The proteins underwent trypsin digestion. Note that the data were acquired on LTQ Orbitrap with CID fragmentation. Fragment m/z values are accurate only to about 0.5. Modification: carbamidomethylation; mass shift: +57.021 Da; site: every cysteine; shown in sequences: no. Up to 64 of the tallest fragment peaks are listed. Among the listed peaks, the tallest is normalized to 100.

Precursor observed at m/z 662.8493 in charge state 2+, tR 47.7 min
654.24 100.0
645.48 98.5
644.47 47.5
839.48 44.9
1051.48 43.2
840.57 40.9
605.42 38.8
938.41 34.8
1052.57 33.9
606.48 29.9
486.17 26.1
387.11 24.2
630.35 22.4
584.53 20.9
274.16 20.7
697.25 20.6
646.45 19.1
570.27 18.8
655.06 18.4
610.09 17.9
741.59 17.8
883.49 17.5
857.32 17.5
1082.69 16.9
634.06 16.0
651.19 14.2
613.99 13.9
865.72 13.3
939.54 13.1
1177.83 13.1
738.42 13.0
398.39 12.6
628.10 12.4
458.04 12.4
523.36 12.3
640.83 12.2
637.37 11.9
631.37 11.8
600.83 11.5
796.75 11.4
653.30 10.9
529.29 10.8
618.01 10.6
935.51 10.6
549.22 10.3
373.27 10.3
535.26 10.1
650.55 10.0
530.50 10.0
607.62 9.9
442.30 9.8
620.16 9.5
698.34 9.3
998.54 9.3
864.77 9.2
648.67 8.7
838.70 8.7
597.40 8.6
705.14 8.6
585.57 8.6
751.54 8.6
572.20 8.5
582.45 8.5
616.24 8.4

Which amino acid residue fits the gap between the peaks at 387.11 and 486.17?
A difference of 99.06 is observed; it matches valine (V), residue mass 99.07.

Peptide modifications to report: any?
No, none to report.

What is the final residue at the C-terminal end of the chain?
Lysine, i.e. K.

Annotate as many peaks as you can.
274.16: b2, 387.11: b3, 486.17: b4, 523.36: y4, 637.37: y5, 654.24: parent-H2O^2, 738.42: y6, 839.48: y7, 938.41: y8, 939.54: y8 isotope, 1051.48: y9, 1052.57: y9 isotope

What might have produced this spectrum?
ICLVTTNFQTK (near certain, 99%)

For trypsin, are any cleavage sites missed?
None present.